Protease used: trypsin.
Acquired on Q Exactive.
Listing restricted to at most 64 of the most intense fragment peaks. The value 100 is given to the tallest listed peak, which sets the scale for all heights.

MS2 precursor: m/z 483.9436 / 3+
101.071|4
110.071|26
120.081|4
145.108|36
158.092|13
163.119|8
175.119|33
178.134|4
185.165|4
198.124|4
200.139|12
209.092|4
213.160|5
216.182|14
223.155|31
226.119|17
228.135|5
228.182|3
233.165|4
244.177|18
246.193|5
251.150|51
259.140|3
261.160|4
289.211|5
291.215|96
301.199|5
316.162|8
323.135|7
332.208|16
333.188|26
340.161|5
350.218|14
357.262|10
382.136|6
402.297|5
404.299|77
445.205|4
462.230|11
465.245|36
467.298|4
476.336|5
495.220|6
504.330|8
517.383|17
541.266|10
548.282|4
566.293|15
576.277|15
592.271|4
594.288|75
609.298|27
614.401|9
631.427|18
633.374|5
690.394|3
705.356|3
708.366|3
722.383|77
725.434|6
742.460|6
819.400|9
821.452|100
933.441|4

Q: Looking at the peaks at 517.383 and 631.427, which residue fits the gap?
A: The gap equals 114.044 and corresponds to asparagine (N), which has a residue mass of 114.043.

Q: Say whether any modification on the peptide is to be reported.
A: Yes. Reportable: an iTRAQ 4-plex tag on K11.

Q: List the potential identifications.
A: HLVDEPQNLIK[+144.1021] 0.99

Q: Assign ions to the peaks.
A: 101.071 (Imm-Q), 110.071 (Imm-H), 145.108 (cleaved tag), 185.165 (internal-LV-CO), 198.124 (internal-PQ-CO), 200.139 (internal-NL-CO), 213.160 (internal-LV), 223.155 (a2), 226.119 (internal-PQ), 228.135 (internal-NL), 251.150 (b2), 291.215 (y1), 332.208 (b3-H2O), 340.161 (internal-PQN), 350.218 (b3), 404.299 (y2), 465.245 (b4), 517.383 (y3), 566.293 (a5), 576.277 (b5-H2O), 594.288 (b5), 614.401 (y4-NH3), 631.427 (y4), 742.460 (y5-NH3), 819.400 (b7), 933.441 (b8)

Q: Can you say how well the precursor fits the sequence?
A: The deviation from the calculated m/z of 483.9442 is -1.3 ppm.

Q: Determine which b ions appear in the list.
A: b2, b3, b4, b5, b7 and b8.